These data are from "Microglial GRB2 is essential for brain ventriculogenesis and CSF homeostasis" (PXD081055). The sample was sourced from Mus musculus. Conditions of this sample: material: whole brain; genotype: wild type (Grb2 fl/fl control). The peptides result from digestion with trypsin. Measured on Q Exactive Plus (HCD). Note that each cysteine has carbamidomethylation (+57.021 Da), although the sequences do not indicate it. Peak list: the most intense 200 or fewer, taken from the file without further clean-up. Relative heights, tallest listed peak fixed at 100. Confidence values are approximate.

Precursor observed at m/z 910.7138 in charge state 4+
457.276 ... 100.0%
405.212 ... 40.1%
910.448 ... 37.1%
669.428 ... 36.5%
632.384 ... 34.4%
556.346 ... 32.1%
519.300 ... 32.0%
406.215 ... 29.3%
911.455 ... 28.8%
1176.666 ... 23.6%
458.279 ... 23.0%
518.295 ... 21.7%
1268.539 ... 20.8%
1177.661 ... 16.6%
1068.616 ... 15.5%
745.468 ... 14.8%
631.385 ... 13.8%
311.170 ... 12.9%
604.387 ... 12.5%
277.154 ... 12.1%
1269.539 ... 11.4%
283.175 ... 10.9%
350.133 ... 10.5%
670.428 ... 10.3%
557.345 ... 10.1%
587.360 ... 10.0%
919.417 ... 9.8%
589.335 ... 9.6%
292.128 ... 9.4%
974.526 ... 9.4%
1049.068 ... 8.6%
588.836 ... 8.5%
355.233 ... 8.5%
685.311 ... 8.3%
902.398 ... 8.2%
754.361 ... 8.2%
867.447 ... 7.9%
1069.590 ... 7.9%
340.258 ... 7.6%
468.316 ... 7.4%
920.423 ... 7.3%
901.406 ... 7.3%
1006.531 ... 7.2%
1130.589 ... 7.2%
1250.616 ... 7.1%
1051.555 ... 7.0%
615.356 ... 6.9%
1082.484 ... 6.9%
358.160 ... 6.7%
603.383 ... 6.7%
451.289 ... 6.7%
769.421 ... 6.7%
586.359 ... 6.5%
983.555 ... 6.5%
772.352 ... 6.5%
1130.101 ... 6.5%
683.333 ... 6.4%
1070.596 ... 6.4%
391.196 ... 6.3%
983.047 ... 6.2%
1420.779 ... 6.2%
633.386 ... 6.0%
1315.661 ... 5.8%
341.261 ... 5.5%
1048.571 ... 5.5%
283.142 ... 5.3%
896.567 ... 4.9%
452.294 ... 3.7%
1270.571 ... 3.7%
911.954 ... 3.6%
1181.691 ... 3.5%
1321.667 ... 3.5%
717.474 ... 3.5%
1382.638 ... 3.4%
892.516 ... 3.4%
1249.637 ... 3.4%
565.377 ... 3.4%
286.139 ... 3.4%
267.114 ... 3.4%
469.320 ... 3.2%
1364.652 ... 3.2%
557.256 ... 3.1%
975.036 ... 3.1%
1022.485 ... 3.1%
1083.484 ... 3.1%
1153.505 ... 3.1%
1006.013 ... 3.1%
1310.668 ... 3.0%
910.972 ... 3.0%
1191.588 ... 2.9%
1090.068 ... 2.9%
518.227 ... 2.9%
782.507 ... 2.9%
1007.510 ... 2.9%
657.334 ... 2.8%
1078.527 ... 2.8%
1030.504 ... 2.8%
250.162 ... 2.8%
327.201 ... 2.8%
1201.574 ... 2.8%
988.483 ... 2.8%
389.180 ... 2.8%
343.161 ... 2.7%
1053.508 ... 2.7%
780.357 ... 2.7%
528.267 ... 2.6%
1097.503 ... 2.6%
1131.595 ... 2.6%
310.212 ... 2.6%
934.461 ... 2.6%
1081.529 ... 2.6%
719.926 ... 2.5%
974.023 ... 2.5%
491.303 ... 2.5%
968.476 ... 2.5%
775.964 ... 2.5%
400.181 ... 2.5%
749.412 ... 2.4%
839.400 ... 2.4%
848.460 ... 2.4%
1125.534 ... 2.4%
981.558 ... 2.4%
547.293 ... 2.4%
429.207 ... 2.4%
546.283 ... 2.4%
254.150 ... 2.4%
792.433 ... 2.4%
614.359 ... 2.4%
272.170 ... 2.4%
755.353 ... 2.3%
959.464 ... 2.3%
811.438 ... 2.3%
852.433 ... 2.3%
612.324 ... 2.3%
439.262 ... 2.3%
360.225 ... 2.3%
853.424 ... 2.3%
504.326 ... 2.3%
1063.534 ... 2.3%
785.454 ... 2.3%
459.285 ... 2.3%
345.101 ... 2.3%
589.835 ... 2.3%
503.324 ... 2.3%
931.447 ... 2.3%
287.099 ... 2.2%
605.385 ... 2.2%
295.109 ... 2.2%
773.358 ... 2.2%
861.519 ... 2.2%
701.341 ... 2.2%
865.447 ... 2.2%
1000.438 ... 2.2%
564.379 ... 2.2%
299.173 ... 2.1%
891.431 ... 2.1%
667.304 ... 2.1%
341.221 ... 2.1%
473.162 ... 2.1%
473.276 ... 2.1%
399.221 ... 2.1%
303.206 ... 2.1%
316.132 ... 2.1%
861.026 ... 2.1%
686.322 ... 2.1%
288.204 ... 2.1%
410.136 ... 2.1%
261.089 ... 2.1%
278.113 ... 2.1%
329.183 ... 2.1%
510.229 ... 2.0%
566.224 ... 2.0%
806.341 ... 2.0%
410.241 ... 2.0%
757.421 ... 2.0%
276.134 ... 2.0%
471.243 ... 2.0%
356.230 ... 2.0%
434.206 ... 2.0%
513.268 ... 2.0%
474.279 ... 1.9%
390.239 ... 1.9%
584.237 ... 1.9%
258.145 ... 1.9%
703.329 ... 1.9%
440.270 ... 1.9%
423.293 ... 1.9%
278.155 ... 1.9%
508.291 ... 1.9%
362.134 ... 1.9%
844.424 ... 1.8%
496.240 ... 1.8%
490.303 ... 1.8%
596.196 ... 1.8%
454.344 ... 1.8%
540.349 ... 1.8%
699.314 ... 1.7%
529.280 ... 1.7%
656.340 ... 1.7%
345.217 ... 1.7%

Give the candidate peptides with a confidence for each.
IVNDDQSFYADIYMEDGLIKQIGDNLIVPGGVK
Conf.: 0.99

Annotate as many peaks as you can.
254.150  int(VPG)
286.139  int(DGL)
287.099  int(GDN)
303.206  y3
310.212  int(IVP)
311.170  int(VPGG)
327.201  b3
343.161  int(DNL)
345.101  int(NDD)
350.133  int(YAD)
360.225  y4
399.221  int(DGLI)
400.181  int(IGDN)
423.293  int(LIVP)
457.276  y5
458.279  y5 M+1
459.285  y5 M+2
473.162  int(NDDQ)
556.346  y6
557.256  b5
557.345  y6 M+1
667.304  b6-H2O
669.428  y7
670.428  y7 M+1
685.311  b6
772.352  b7
773.358  b7 M+1
775.964  y15++
782.507  y8
861.026  y17++
896.567  y9
901.406  b8-H2O
902.398  b8-NH3
919.417  b8
920.423  b8 M+1
974.526  y19-NH3++
975.036  y19-NH3++ M+1
983.047  y19++
983.555  y19++ M+1
1048.571  y20++
1049.068  y20++ M+1
1051.555  y11-NH3
1068.616  y11
1082.484  b9
1083.484  b9 M+1
1130.101  y21++
1153.505  b10
1181.691  y12
1268.539  b11
1269.539  b11 M+1

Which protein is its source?
Dihydropyrimidinase-related protein 3 (Dpysl3, Q62188), residues 24 to 56.

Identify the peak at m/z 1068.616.
The peak at m/z 1068.616 is y11: the last 11 residues (GDNLIVPGGVK), charge 1+.

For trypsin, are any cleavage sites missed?
Missed after K20; count 1.